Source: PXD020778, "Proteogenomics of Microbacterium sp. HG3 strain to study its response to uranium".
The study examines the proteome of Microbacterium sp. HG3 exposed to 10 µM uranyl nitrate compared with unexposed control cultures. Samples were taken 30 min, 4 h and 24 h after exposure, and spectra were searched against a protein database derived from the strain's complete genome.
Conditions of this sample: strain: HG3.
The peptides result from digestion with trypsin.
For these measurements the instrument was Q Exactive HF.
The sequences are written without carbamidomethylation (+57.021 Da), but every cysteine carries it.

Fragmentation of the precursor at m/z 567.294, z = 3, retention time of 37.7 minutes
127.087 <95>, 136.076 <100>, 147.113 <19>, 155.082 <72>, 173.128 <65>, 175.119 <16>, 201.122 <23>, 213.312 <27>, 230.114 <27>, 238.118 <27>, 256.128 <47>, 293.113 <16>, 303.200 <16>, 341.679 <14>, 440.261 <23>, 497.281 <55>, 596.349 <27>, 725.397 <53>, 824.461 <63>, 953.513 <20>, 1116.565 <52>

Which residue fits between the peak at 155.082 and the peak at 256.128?
Gap of 101.046 observed, consistent with residue mass 101.048 for threonine (T).

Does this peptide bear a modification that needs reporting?
Modifications to report: none.

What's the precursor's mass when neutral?
1698.860 Da [(m/z − 1.00728) × 3].

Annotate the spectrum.
y1 at 147.11 | y3 at 303.20 | y4 at 440.26 | y5 at 497.28 | y6 at 596.35 | y7 at 725.40 | y8 at 824.46 | y9 at 953.51 | y10 at 1116.57 | b2 at 155.08 | b3 at 256.13 | b3-H2O at 238.12 | a2 at 127.09 | internal TV-CO at 173.13 | internal TV at 201.12 | internal TQ at 230.11 | internal YE at 293.11 | imm. Y at 136.08

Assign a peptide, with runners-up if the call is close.
GPTVTQYEVEVGHGVK [almost certain]

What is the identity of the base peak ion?
The peak at m/z 136.076 is assigned to imm. Y, which represents the immonium ion of tyrosine.

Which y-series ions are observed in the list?
y1, y3, y4, y5, y6, y7, y8, y9 and y10.